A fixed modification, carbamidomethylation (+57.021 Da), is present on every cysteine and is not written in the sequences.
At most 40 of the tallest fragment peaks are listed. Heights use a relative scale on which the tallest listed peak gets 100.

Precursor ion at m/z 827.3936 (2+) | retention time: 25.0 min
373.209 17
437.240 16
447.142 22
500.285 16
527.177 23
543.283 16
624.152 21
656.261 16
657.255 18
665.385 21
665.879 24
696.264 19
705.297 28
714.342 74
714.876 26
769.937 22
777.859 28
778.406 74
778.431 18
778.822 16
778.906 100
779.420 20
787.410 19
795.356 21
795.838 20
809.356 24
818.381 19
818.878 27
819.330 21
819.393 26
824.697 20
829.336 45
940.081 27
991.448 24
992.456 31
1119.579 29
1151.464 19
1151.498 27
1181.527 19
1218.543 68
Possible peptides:
1) PEPIPEPKEPS[Phospho]PEK (prob. 0.50)
2) anything else (prob. 0.50)
Observed mass: 1652.773 Da
Peak identities: 373.209 (y3), 437.240 (b4), 714.342 (y12++), 778.406 (prec-H3PO4++), 778.906 (prec-H3PO4++ isotope), 818.381 (prec-H2O++), 818.878 (prec-NH3++), 991.448 (y8), 1119.579 (y10-H3PO4)

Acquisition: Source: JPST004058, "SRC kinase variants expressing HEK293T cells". Sample source (organism): Homo sapiens. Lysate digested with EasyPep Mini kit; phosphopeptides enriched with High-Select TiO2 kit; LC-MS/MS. Experimental condition: strain: HEK293T; material: cell lysate; extract: TiO2 phosphopeptide enrichment. The proteins had been digested by trypsin.